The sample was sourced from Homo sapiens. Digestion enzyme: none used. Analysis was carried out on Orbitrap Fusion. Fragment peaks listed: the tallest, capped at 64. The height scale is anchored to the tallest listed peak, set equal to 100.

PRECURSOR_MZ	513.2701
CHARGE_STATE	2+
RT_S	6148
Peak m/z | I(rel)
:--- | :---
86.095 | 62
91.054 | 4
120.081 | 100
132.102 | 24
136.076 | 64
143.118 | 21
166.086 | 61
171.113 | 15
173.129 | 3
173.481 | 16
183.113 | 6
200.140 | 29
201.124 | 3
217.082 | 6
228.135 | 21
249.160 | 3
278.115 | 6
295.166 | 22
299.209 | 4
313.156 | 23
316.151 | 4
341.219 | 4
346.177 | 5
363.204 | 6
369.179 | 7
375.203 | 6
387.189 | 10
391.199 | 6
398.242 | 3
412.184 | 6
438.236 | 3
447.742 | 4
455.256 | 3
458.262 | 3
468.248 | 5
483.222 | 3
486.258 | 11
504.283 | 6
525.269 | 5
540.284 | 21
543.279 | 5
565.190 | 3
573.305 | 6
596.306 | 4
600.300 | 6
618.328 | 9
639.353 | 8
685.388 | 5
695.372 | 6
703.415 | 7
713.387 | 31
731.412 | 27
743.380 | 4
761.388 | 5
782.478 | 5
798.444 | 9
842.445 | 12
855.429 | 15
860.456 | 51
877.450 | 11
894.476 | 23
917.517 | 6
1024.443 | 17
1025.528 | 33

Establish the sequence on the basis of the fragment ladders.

A precursor at m/z 513.2701 with charge 2+ means a neutral mass of 1024.526 Da.

Start at 19.018 (water plus a proton) and follow the y series from the C-terminus:
y1 166.086: +147.068 = F
y2 313.156: +147.070 = F
y(n) 540.284: +227.128 = a mass that would fit A + R, or L/I + N, or Q + V
y(n) 639.353: +99.069 = V
y(n) 855.429: +216.076 = a mass that would fit C + L/I, or D + T, or E + S
Remainder from the last y ion to MH+: 170.10 = a mass that would fit A + V, or G + L/I

b series, N-terminal residue first, counted from a proton (1.007):
b2 171.113: +170.106 = a mass that would fit A + V, or G + L/I
b4 387.189: +216.076 = a mass that would fit C + L/I, or D + T, or E + S
b5 486.258: +99.069 = V
b6 543.279: +57.021 = G
b7 600.300: +57.021 = G
b8 713.387: +113.087 = L/I
b9 860.456: +147.069 = F
End of the b ladder to MH+ - H2O: 147.07 = F

These singly charged ions give only part of the sequence: <gap 170.106><gap 216.076>VGGLFF. Each L may be isoleucine.

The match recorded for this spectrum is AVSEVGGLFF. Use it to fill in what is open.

Gap 170.106 -> AV (170.106)
Gap 216.076 -> SE (216.075)
The whole peptide comes to 1024.523 Da, against 1024.526 measured.

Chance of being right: 99%
Peaks accounted for: 86.095 -> immonium L/I; 120.081 -> immonium F; 143.118 -> a2; 166.086 -> y1; 171.113 -> b2; 217.082 -> internal SE; 228.135 -> internal GGL; 313.156 -> y2; 316.151 -> internal VSE; 369.179 -> b4-H2O; 375.203 -> internal GGLF; 387.189 -> b4; 458.262 -> a5; 468.248 -> b5-H2O; 486.258 -> b5; 525.269 -> b6-H2O; 540.284 -> y5; 543.279 -> b6; 600.300 -> b7; 639.353 -> y6; 685.388 -> a8; 695.372 -> b8-H2O; 713.387 -> b8; 842.445 -> b9-H2O; 855.429 -> y8; 860.456 -> b9; 1025.528 -> p